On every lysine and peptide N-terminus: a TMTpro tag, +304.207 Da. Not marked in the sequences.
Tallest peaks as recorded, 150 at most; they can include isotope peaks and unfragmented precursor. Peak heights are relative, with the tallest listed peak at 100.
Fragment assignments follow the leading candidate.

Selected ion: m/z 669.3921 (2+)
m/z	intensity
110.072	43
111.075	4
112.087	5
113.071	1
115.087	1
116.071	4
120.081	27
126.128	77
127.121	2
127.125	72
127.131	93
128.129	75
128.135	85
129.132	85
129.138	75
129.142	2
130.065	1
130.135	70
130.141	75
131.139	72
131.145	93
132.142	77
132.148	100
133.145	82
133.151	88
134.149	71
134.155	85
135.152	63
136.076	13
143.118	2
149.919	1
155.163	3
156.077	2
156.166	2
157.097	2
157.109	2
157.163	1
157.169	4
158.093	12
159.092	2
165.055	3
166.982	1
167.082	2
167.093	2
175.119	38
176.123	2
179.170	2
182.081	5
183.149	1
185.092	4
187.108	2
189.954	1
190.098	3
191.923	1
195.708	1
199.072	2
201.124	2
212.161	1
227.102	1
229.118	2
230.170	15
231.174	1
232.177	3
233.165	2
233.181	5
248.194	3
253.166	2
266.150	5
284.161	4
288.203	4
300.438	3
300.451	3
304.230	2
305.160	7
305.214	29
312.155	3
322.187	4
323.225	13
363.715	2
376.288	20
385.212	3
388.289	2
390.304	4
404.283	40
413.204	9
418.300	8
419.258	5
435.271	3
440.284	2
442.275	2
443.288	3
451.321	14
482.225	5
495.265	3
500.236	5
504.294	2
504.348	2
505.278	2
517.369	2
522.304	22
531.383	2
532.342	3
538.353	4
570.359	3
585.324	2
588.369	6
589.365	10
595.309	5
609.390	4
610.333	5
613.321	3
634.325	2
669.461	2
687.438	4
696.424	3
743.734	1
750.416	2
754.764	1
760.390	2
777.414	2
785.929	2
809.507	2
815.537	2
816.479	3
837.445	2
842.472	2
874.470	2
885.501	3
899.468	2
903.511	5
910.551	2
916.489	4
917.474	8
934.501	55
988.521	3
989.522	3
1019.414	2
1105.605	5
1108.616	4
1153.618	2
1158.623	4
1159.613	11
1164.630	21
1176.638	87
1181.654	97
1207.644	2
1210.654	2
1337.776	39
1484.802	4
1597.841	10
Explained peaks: 175.119 = y1 +R, 322.187 = y2 +F, 435.271 = y3 +L, 522.304 = y4 +S, 750.416 = y6 +VE, 837.445 = y7 +S, 934.501 = y8 +P, 404.283 = b1 +V, 588.369 = b3 +PS, 687.438 = b4 +V, 816.479 = b5 +E, 903.511 = b6 +S, 157.109 = y1-H2O, 158.093 = y1-NH3, 305.160 = y2-NH3, 504.294 = y4-H2O, 505.278 = y4-NH3, 634.325 = y5-NH3, 916.489 = y8-H2O, 917.474 = y8-NH3, 570.359 = b3-H2O, 885.501 = b6-H2O, 376.288 = a1, 1337.776 = prec, 266.150 = internal-PSV-H2O, 284.161 = internal-PSV, 413.204 = internal-PSVE, 500.236 = internal-PSVES, 613.321 = internal-PSVESL, 112.087 = immonium R-NH3, 120.081 = immonium F, 305.214 = intact tag, 126.128 = tag reporter, 127.121 = tag reporter, 127.125 = tag reporter, 127.131 = tag reporter, 128.129 = tag reporter, 128.135 = tag reporter, 129.132 = tag reporter, 129.138 = tag reporter, 129.142 = tag reporter, 130.135 = tag reporter, 130.141 = tag reporter, 131.139 = tag reporter, 131.145 = tag reporter, 132.142 = tag reporter, 132.148 = tag reporter, 133.145 = tag reporter, 133.151 = tag reporter, 134.149 = tag reporter, 134.155 = tag reporter, 135.152 = tag reporter, 176.123 = y1 13C
Sequence: VPSVESLFR (confidence 99%)
Modifications: only the fixed ones
Calculated monoisotopic mass: 1336.7675 Da
Mass error: +1.6 ppm
Intensity explained: 77%
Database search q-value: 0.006
Stretches of unproven order: none

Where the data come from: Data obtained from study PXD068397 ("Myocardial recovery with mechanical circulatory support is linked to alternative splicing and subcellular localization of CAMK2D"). Sample species: Homo sapiens. Proteins were digested with trypsin. Data were collected on Q Exactive HF-X. Note that fragments of known charge are reported as if singly charged.